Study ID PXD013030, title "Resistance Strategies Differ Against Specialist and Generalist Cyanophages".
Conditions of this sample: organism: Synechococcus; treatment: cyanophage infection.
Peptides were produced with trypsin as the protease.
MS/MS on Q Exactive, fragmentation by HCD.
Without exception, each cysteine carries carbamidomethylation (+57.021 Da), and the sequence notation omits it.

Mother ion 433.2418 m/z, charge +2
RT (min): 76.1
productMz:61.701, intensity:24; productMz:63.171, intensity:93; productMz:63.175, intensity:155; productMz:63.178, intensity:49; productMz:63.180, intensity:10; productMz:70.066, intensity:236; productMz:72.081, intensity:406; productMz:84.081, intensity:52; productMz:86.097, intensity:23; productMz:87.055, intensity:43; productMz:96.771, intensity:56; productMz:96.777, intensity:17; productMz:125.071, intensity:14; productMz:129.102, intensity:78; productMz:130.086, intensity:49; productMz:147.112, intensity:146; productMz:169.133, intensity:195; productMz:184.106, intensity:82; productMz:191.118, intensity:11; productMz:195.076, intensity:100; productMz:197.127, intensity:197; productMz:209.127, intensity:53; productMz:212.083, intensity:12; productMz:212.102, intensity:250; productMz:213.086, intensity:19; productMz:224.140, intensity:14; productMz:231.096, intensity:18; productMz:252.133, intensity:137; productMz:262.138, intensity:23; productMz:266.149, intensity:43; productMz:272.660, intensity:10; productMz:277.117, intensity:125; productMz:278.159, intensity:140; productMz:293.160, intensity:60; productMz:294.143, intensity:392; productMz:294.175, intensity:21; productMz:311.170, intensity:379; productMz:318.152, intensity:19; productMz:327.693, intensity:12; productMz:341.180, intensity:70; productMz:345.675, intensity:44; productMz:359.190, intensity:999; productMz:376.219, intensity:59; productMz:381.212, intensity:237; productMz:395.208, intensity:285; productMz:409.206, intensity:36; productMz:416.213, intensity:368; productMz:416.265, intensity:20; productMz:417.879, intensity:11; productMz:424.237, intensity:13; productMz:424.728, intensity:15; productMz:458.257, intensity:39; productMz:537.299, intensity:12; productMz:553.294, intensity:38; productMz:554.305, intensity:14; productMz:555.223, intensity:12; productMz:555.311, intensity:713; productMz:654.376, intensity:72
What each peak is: y1 +K (147.112); y2 +D (262.138); y3 +P (359.190); y4 +V (458.257); y5 +P (555.311); y5(2+) (278.159); y6 +V (654.376); y6(2+) (327.693); y7(2+) +P (376.219); b2 +NP (212.102); b3 +V (311.170); y1-H2O (129.102); y1-NH3 (130.086); y3-H2O (341.180); y5-H2O (537.299); b2-NH3 (195.076); b3-H2O (293.160); b3-NH3 (294.143); a1 (87.055); a2 (184.106); precursor-H2O(2+) (424.237); precursor-NH3(2+) (424.728); internal PV-CO (169.133); internal PV (197.127); internal PD (213.086); internal PVPD (409.206); Imm-P (70.066); Imm-V (72.081); Imm-K-NH3 (84.081)
Proposed sequence: NPVPVPDK
How sure: 0.99
Modifications: none
Chemical formula: C39H64N10O12
Precursor error: -1.7 ppm
Share of listed intensity explained: 72%
Cleavages seen: 7 of 7
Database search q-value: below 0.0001
Observed mass: 864.469 Da